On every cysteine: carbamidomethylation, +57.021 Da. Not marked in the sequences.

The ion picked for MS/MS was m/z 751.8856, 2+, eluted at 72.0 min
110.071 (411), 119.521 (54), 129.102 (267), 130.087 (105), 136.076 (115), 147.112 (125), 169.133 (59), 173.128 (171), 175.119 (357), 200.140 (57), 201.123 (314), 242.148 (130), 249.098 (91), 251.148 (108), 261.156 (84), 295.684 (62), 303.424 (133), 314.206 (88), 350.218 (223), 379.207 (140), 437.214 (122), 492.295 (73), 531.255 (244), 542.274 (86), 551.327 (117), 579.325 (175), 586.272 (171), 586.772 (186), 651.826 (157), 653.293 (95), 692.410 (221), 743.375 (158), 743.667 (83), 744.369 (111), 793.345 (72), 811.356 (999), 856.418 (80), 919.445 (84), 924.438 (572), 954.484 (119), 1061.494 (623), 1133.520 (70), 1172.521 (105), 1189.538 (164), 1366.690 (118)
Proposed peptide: SLIQHLGTSEFDR [99%]
Mods: none
Elemental formula: C65H103N19O22
Calculated monoisotopic mass: 1501.7525 Da
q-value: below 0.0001
Protein: Peptidyl-tRNA hydrolase (pth, A0ABN3ZKI4)
Residues: 116-128
Peak labels:
- 175.12: y1
- 437.21: y3
- 653.29: y5
- 811.36: y7
- 924.44: y8
- 1061.49: y9
- 531.26: y9++
- 651.83: y11++
- 201.12: b2
- 314.21: b3
- 579.33: b5
- 692.41: b6
- 793.35: y7-H2O
- 1172.52: y10-NH3
- 586.27: y10-H2O++
- 586.77: y10-NH3++
- 173.13: a2
- 551.33: a5
- 743.38: prec-NH3++
- 242.15: int. IQ
- 251.15: int. HL
- 379.21: int. IQH
- 492.30: int. LIQH
- 110.07: immonium H

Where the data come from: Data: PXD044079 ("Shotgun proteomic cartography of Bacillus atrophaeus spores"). Sample from Bacillus atrophaeus ATCC 9372. Sample conditions: strain: ATCC 9372; material: spores; extract: SDS-PAGE single band, trypsin digest. The peptides come from proteins digested with trypsin. The spectra were recorded on Q Exactive HF.